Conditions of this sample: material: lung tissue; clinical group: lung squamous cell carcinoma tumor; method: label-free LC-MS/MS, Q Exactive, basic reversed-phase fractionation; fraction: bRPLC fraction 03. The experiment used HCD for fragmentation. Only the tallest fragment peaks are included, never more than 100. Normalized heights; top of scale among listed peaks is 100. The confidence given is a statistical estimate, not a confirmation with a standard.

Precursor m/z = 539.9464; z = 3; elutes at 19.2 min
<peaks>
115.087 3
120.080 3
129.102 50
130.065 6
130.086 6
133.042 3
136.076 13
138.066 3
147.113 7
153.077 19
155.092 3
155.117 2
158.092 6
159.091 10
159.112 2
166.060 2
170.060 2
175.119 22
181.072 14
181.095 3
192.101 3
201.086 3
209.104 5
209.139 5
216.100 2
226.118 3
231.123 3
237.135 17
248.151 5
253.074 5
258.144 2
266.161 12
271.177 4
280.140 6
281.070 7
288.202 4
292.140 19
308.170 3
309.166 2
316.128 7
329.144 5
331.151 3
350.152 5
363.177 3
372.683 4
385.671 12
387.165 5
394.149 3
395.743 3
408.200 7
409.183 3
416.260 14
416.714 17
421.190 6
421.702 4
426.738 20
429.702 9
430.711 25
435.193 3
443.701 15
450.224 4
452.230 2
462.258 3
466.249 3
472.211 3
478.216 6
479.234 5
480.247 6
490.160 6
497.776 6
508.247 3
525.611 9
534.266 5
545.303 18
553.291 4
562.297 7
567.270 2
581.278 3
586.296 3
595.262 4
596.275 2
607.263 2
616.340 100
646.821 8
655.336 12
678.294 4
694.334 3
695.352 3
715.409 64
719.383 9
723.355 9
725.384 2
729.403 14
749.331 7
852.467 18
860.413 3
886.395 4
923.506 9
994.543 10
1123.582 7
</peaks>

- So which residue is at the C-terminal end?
  That is arginine (R).

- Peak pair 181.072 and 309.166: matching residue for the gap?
  They sit 128.094 apart, and that matches lysine (K) (residue mass 128.095).

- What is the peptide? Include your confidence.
    (carb)-HKWEAAHVAEQLR: confident, 99%

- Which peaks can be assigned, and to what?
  {"y5+": 616.340, "y6+": 715.409, "y1+": 175.119, "y7++": 426.738, "b2-NH3+": 292.140, "a1+": 153.077, "y7+": 852.467, "y4+": 545.303, "internal-HV": 237.135, "b7-NH3++": 443.701, "b1+": 181.072, "y3+": 416.260, "y11++": 655.336, "immonium W": 159.091, "y9+": 994.543, "y12++": 719.383, "y8+": 923.506, "y11-NH3++": 646.821, "b6-NH3+": 749.331, "y10+": 1123.582, "y10++": 562.297, "internal-WE": 316.128, "internal-AAH": 280.140, "y9++": 497.776, "b3-NH3+": 478.216, "y1-NH3+": 158.092, "internal-HV-CO": 209.139, "internal-WEA": 387.165, "internal-AH": 209.104, "internal-AEQ": 329.144, "parent-NH3+++": 534.266, "b7-NH3+": 886.395, "b5-NH3+": 678.294, "y2-NH3+": 271.177, "y10-H2O++": 553.291, "y2+": 288.202, "y8++": 462.258, "internal-EA": 201.086, "internal-EAAH": 409.183, "internal-AHV": 308.170, "b4-NH3+": 607.263, "b2+": 309.166}

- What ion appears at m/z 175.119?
  The ion observed at m/z 175.119 is y1+. It represents the last residue (R), charge 1+.

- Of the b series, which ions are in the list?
  b1 and b2.

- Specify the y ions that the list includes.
  y1, y2, y3, y4, y5, y6, y7, y8, y9, y10, y11 and y12.